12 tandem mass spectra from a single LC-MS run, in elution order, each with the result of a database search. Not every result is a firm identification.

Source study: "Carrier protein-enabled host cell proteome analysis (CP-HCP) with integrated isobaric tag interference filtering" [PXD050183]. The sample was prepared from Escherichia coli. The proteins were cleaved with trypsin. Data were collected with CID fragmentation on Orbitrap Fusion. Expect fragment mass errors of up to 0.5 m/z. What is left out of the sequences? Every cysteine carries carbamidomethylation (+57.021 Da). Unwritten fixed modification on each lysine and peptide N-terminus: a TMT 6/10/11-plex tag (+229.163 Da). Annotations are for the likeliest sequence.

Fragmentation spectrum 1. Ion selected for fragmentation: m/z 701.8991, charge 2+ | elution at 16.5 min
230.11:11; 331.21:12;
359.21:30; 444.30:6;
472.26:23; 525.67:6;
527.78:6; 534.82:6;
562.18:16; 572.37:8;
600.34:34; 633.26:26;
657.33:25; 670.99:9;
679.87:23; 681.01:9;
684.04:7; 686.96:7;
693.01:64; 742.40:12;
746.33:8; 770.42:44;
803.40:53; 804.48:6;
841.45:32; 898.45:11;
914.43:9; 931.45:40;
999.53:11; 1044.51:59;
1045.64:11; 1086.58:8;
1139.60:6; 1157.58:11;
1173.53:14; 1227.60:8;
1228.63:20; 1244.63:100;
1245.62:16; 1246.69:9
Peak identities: 693.01 is p-H2O++, 1044.51 is y11, 803.40 is y9, 770.42 is b5, 931.45 is y10, 600.34 is b3, 841.45 is b6, 359.21 is b1, 633.26 is y7, 657.33 is b4, 472.26 is b2, 1228.63 is b11, 562.18 is y6, 331.21 is a1, 742.40 is a5, 999.53 is b8, 898.45 is b7, 1157.58 is b10, 1045.64 is y11 iso1, 914.43 is y10-NH3, 746.33 is y8, 572.37 is a3, 1086.58 is b9, 1139.60 is b10-H2O, 804.48 is y9 iso1, 444.30 is a2
Leading candidate: ELQGIAGTSAAR, 99%

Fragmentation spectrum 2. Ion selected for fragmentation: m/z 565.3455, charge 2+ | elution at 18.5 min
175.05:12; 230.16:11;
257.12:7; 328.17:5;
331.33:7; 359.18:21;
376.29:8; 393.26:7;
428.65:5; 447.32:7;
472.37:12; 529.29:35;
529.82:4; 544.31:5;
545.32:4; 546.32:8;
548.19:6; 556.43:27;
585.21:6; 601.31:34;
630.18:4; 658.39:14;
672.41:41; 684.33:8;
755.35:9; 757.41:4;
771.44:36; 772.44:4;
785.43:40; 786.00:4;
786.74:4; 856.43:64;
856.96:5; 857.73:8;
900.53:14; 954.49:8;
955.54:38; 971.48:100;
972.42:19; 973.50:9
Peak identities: 856.43 is b6, 672.41 is b4, 785.43 is b5, 955.54 is b7, 771.44 is y7, 529.29 is y5, 601.31 is b3, 556.43 is p-H2O++, 359.18 is b1, 658.39 is y6, 472.37 is b2, 175.05 is y1, 230.16 is y4++, 257.12 is y2-NH3, 331.33 is a1, 328.17 is y3-NH3, 772.44 is y7 iso1, 757.41 is a5
Leading candidate: EIEAIAVR, 99%

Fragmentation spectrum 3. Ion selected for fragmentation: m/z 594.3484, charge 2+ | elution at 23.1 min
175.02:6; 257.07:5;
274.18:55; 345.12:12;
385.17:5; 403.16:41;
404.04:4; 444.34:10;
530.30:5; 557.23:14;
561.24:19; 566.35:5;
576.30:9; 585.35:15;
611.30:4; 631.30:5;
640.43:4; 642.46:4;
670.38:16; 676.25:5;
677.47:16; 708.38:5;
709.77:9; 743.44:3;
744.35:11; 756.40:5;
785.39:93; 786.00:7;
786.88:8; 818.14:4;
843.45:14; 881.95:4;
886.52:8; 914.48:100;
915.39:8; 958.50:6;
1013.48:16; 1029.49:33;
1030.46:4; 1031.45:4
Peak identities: 914.48 is b6, 785.39 is b5, 274.18 is y2, 403.16 is y3, 1013.48 is b7, 670.38 is b4, 585.35 is p-H2O++, 843.45 is y7, 557.23 is b3, 345.12 is b1, 744.35 is y6, 444.34 is b2, 915.39 is b6 iso1, 886.52 is a6, 175.02 is y1, 385.17 is y3-H2O, 631.30 is y5, 257.07 is y2-NH3, 642.46 is a4, 404.04 is y3 iso1
Leading candidate: DVLIDEVR, 99%

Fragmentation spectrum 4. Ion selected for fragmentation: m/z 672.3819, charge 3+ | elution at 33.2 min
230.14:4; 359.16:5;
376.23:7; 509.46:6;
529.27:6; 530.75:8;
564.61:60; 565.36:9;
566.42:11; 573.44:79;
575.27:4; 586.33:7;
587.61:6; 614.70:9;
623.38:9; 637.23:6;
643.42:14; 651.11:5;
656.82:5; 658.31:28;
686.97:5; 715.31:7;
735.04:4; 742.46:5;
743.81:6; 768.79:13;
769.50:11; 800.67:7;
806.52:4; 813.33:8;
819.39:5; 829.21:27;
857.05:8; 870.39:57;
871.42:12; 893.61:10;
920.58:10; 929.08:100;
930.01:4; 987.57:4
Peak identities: no ion series assigned
Leading candidate: unknown

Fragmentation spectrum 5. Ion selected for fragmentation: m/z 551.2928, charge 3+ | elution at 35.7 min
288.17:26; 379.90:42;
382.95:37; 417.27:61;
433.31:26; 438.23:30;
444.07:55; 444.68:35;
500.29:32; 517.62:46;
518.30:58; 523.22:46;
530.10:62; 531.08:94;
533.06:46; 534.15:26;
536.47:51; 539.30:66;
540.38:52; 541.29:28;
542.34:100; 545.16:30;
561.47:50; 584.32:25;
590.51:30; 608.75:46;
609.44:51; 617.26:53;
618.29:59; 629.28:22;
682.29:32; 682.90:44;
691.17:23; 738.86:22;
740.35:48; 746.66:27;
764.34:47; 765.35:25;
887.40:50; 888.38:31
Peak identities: 417.27 is y3, 618.29 is b9++, 444.07 is b6++, 617.26 is y5, 561.47 is b8++, 887.40 is b6, 740.35 is b5-H2O, 764.34 is y6, 517.62 is b7++, 382.95 is y6++, 500.29 is b3, 682.29 is b10++, 888.38 is b6 iso1, 545.16 is p-H2O+++, 288.17 is y2, 765.35 is y6 iso1, 738.86 is b11++, 629.28 is b4
Leading candidate: AAQEEEFSLELR as its M+1 isotope, 99%

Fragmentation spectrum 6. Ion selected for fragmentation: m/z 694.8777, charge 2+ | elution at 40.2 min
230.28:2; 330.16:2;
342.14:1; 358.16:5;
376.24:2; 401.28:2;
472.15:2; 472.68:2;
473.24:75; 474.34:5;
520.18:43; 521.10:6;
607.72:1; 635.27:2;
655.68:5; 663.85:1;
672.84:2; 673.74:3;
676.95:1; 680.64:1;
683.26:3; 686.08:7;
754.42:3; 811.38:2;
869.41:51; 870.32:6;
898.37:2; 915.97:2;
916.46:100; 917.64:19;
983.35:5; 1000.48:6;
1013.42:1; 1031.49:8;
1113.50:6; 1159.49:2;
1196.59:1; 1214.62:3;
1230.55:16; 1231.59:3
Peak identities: 916.46 is y8, 473.24 is b2, 869.41 is b6, 520.18 is y4, 917.64 is y8 iso1, 1031.49 is y9, 686.08 is p-H2O++, 870.32 is b6 iso1, 1113.50 is b8, 521.10 is y4 iso1, 1000.48 is b7, 474.34 is b2 iso1, 983.35 is b7-NH3, 358.16 is b1, 1214.62 is b9, 683.26 is b4, 754.42 is b5, 330.16 is a1, 1196.59 is b9-H2O
Leading candidate: QDPIADMLTR, 99%

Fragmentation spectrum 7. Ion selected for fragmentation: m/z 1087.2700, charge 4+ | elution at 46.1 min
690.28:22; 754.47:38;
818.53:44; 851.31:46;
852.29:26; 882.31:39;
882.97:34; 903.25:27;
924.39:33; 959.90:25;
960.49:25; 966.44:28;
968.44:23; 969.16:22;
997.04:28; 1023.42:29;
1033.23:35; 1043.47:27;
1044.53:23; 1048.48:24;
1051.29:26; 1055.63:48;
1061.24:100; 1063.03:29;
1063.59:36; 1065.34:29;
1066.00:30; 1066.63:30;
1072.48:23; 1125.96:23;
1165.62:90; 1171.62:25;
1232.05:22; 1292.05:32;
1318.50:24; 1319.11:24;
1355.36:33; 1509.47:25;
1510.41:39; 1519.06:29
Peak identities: 818.53 is b12++, 882.31 is b13++, 754.47 is b11++, 1292.05 is y23++, 997.04 is b16++, 1043.47 is b7, 1171.62 is b8, 1319.11 is b23++, 1125.96 is b19++, 968.44 is b15++, 690.28 is b10++
Leading candidate: LMEIAQQQHAQQQTAGADASANNAKDDDVVDAEFEE, 90%

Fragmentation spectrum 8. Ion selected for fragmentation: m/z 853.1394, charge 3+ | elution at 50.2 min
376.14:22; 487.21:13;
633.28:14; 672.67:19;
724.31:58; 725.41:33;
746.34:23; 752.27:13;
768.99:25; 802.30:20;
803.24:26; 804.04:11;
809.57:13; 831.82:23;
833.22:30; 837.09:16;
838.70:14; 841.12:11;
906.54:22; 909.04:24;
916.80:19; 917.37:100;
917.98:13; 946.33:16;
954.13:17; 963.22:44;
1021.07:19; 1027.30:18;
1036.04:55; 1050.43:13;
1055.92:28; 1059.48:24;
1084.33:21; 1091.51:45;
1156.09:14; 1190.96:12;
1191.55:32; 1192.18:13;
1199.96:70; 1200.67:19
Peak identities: 917.37 is b13++, 724.31 is y7, 1036.04 is y17++, 725.41 is y7 iso1, 803.24 is b11++, 1059.48 is b16++, 746.34 is b10++, 946.33 is b14++, 487.21 is b3, 1192.18 is b19++
Leading candidate: AADN(+0.98)KSLGQFNLDGINPAPR, 15%; or AADNKSLGQFN(+0.98)LDGINPAPR, 10%; or AADNKSLGQ(+0.98)FNLDGINPAPR, 5%

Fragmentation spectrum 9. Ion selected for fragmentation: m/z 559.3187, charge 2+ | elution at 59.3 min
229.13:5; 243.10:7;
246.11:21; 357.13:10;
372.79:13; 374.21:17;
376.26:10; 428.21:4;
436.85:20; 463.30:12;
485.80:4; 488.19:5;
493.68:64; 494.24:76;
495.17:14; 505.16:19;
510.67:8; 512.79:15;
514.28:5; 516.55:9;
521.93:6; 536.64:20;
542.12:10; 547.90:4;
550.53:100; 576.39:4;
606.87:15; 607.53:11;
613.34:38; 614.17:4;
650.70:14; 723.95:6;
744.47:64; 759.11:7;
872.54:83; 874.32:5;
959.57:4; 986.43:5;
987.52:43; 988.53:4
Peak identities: 550.53 is p-H2O++, 872.54 is b6, 744.47 is b5, 613.34 is b4, 246.11 is y2, 505.16 is y4, 374.21 is y3, 357.13 is y3-NH3, 986.43 is b7, 229.13 is y2-NH3, 514.28 is b3, 488.19 is y4-NH3, 614.17 is b4 iso1
Leading candidate: GLNVMQNL, 99%

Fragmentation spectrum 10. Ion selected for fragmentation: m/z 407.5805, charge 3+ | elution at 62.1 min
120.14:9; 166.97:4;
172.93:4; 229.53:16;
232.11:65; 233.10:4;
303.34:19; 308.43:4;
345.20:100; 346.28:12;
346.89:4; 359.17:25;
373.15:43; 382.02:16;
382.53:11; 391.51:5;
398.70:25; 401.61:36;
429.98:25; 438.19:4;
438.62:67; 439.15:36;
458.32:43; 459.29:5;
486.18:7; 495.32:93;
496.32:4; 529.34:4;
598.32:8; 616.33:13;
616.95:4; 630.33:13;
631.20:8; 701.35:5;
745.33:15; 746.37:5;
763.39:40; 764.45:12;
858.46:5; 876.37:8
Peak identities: 345.20 is y3, 495.32 is b7++, 438.62 is b6++, 232.11 is y2, 373.15 is b5-H2O++, 458.32 is y4, 763.39 is b5, 401.61 is p-H2O+++, 429.98 is b6-H2O++, 359.17 is b1, 303.34 is y5++, 229.53 is y4++, 382.02 is b5++, 745.33 is b5-H2O, 616.33 is b4, 764.45 is b5 iso1, 120.14 is imm. F, 876.37 is b6, 598.32 is b4-H2O, 486.18 is b7-H2O++, 858.46 is b6-H2O, 459.29 is y4 iso1, 746.37 is b5-H2O iso1, 346.89 is y6++, 529.34 is b3
Leading candidate: EIGSFLLGR, 99%

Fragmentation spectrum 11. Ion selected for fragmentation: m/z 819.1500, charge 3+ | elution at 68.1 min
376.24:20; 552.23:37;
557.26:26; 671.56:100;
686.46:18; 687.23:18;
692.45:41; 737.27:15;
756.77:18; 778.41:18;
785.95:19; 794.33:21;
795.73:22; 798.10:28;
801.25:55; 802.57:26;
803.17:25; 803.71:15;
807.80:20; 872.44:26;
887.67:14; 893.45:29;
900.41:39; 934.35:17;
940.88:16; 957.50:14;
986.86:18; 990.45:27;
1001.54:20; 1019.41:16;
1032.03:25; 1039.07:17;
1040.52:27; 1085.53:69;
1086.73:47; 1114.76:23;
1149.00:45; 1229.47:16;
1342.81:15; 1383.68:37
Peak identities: 671.56 is b8++, 900.41 is y8, 893.45 is b12++, 1114.76 is y10, 1001.54 is y9, 778.41 is b10++, 1229.47 is y11, 1342.81 is y12
Leading candidate: QKPTTVIDLTDDTPVVVR, 85%

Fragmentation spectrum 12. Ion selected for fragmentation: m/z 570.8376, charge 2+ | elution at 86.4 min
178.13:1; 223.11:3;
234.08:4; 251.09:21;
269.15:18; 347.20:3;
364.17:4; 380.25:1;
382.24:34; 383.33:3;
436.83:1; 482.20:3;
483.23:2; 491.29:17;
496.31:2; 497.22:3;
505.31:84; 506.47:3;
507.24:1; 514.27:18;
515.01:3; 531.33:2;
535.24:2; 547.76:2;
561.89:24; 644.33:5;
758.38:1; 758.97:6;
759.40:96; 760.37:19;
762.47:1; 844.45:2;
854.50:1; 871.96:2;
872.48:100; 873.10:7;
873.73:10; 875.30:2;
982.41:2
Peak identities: 872.48 is b6, 759.40 is b5, 505.31 is b7++, 382.24 is y3, 561.89 is p-H2O++, 251.09 is y2-H2O, 760.37 is b5 iso1, 514.27 is b3-NH3, 269.15 is y2, 644.33 is b4, 364.17 is y3-H2O, 497.22 is y4, 383.33 is y3 iso1, 531.33 is b3, 844.45 is a6
Leading candidate: GPFIDLHL, 99%